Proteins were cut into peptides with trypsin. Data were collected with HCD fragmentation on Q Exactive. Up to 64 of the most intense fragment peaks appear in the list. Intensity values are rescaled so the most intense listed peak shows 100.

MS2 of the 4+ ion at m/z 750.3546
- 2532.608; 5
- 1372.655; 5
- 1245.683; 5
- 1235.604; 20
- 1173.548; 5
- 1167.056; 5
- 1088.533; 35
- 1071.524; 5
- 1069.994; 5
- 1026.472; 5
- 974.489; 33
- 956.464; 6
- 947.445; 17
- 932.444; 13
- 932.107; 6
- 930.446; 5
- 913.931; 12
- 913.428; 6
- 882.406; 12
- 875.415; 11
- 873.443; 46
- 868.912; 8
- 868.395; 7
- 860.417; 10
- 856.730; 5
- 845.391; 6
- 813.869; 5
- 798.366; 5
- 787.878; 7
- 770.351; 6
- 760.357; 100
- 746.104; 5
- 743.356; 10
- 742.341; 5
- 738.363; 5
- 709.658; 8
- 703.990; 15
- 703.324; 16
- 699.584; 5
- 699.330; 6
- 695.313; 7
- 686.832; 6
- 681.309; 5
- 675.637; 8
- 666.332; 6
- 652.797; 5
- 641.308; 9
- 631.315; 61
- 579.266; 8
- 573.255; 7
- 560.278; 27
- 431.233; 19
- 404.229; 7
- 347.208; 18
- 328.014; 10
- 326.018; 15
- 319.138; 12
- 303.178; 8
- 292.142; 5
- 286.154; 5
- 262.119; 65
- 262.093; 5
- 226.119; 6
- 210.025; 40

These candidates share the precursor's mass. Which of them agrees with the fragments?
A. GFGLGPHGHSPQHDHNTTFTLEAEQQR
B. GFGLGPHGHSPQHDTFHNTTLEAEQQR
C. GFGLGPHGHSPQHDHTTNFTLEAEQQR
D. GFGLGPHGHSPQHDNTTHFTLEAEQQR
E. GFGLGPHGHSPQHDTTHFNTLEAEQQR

E, GFGLGPHGHSPQHDTTHFNTLEAEQQR.

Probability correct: 99%
Identified fragments: 303.178: y2 | 431.233: y3 | 560.278: y4 | 631.315: y5 | 760.357: y6 | 873.443: y7 | 974.489: y8 | 1088.533: y9 | 1235.604: y10 | 1372.655: y11 | 686.832: y11++ | 787.878: y13++ | 845.391: y14++ | 913.931: y15++ | 1026.472: y17++ | 1069.994: y18++ | 1167.056: y20++ | 875.415: y23+++ | 932.107: y25+++ | 699.330: y25++++ | 262.119: b3 | 666.332: b7 | 860.417: b9 | 947.445: b10 | 813.869: b16++ | 882.406: b17++ | 675.637: b19+++ | 856.730: b24+++ | 286.154: y2-NH3 | 742.341: y6-H2O | 956.464: y8-H2O | 1071.524: y9-NH3 | 746.104: precursor-NH3++++ | 226.119: int(PQ) | 292.142: int(GPH) | 699.584: y25++++ 13C | 932.444: y25+++ 13C